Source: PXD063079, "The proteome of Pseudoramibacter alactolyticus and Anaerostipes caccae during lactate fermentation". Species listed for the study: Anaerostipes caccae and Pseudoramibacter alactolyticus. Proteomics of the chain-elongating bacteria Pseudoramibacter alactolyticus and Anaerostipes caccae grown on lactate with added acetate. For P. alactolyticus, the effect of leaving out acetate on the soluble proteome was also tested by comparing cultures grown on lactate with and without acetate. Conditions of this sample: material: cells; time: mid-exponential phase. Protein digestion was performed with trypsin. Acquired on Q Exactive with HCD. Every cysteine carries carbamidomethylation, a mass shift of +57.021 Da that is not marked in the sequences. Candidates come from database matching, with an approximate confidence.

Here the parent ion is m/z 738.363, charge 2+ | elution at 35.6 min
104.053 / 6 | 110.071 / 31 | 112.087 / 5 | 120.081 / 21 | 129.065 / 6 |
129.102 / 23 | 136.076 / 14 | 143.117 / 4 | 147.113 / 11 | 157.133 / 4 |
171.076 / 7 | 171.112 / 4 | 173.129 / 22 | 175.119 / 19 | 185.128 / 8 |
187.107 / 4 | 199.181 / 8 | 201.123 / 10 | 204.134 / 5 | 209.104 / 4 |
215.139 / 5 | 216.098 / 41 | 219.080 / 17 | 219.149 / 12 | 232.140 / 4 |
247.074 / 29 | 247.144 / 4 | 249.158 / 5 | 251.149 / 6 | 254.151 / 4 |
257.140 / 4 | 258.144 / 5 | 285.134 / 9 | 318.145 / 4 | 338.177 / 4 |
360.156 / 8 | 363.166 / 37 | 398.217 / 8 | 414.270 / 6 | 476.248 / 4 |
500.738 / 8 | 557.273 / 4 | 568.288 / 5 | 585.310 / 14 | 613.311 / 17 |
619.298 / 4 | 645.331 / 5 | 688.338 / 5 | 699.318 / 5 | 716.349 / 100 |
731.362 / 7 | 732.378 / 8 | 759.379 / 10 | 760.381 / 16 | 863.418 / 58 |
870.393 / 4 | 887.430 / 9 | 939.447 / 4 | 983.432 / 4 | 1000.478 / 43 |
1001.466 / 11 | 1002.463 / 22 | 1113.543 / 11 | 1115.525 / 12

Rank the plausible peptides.
TNFLHFPGGCGIR
Confidence: 99%

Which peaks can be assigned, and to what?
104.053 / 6 [none] | 110.071 / 31 [imm H] | 112.087 / 5 [imm R-NH3] | 120.081 / 21 [imm F] | 129.065 / 6 [none] |
129.102 / 23 [none] | 136.076 / 14 [none] | 143.117 / 4 [int GI-CO] | 147.113 / 11 [none] | 157.133 / 4 [none] |
171.076 / 7 [none] | 171.112 / 4 [int GI] | 173.129 / 22 [none] | 175.119 / 19 [y1] | 185.128 / 8 [none] |
187.107 / 4 [none] | 199.181 / 8 [none] | 201.123 / 10 [none] | 204.134 / 5 [none] | 209.104 / 4 [none] |
215.139 / 5 [none] | 216.098 / 41 [b2] | 219.080 / 17 [none] | 219.149 / 12 [none] | 232.140 / 4 [none] |
247.074 / 29 [none] | 247.144 / 4 [none] | 249.158 / 5 [none] | 251.149 / 6 [int LH] | 254.151 / 4 [none] |
257.140 / 4 [int HF-CO] | 258.144 / 5 [none] | 285.134 / 9 [int HF] | 318.145 / 4 [none] | 338.177 / 4 [none] |
360.156 / 8 [none] | 363.166 / 37 [b3] | 398.217 / 8 [int FLH] | 414.270 / 6 [none] | 476.248 / 4 [b4] |
500.738 / 8 [y9^2+] | 557.273 / 4 [none] | 568.288 / 5 [none] | 585.310 / 14 [a5] | 613.311 / 17 [b5] |
619.298 / 4 [y6] | 645.331 / 5 [none] | 688.338 / 5 [none] | 699.318 / 5 [y7-NH3] | 716.349 / 100 [y7] |
731.362 / 7 [none] | 732.378 / 8 [a6] | 759.379 / 10 [none] | 760.381 / 16 [b6] | 863.418 / 58 [y8] |
870.393 / 4 [none] | 887.430 / 9 [none] | 939.447 / 4 [none] | 983.432 / 4 [none] | 1000.478 / 43 [y9] |
1001.466 / 11 [none] | 1002.463 / 22 [none] | 1113.543 / 11 [none] | 1115.525 / 12 [none]

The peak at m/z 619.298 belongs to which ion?
That's y6 at m/z 619.298, in other words the last 6 residues (GGCGIR), charge 1+.

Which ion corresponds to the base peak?
m/z 716.349 is identified as y7, representing the last 7 residues (PGGCGIR), charge 1+.

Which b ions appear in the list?
b2, b3, b4, b5 and b6.